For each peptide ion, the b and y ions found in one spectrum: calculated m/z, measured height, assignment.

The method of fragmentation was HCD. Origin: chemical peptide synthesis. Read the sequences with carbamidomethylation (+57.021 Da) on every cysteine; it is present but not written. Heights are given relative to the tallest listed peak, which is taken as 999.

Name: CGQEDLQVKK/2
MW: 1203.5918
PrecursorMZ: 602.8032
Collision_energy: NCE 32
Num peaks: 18
147.113 850 y1
218.059 597 b2
275.208 901 y2
346.118 697 b3
374.276 370 y3
475.161 115 b4
494.277 121 y8++
502.335 204 y4
522.788 213 y9++
590.188 350 b5
615.419 428 y5
703.272 109 b6
730.446 509 y6
831.330 177 b7
859.488 999 y7
930.399 222 b8
987.547 292 y8
1044.568 424 y9

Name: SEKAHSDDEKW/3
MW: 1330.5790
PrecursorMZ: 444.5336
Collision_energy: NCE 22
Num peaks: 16
173.092 448 b3++
205.097 788 y1
217.082 329 b2
277.140 250 b5++
320.656 113 b6++
378.170 116 b7++
390.164 132 y6++
435.683 520 b8++
462.235 138 y3
494.212 96 y8++
500.204 87 b9++
553.273 168 b5
558.259 999 y9++
692.289 126 y5
779.321 262 y6
999.401 211 b9

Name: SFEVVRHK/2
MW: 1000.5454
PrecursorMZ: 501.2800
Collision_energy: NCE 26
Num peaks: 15
147.113 189 y1
235.108 558 b2
284.172 116 y2
319.708 20 y5++
364.150 432 b3
384.230 370 y6++
428.227 20 b7++
440.273 172 y3
457.764 249 y7++
463.219 107 b4
539.341 471 y4
638.410 574 y5
718.388 158 b6
767.452 999 y6
855.447 221 b7

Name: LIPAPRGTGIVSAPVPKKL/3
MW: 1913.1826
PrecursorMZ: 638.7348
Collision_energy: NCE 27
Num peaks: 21
132.102 65 y1
227.175 177 b2
260.197 58 y2
341.237 85 y6++
376.755 22 y7++
388.292 6 y3
395.265 3 b4
420.271 29 y8++
469.805 23 y9++
485.345 199 y4
584.413 10 y5
681.466 204 y6
715.430 14 b15++
752.503 25 y7
760.470 47 y15++
795.988 15 y16++
839.535 73 y8
844.515 999 y17++
938.603 11 y9
976.594 10 b10
1075.662 9 b11

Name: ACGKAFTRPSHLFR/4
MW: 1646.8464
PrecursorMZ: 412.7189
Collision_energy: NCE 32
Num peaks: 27
175.119 156 y1
218.139 18 y3++
232.075 43 b2
286.669 18 y4++
289.096 4 b3
322.187 179 y2
378.711 39 y6++
387.549 11 y9+++
411.228 29 y10+++
417.191 24 b4
435.271 173 y3
446.727 6 b8++
453.926 16 y11+++
456.762 23 y7++
472.933 40 y12+++
488.229 7 b5
495.253 5 b9++
507.286 142 y8++
526.277 166 y13+++
538.769 23 b10++
580.820 386 y9++
616.338 999 y10++
659.362 16 y5
680.386 64 y11++
708.897 80 y12++
756.415 122 y6
892.446 4 b8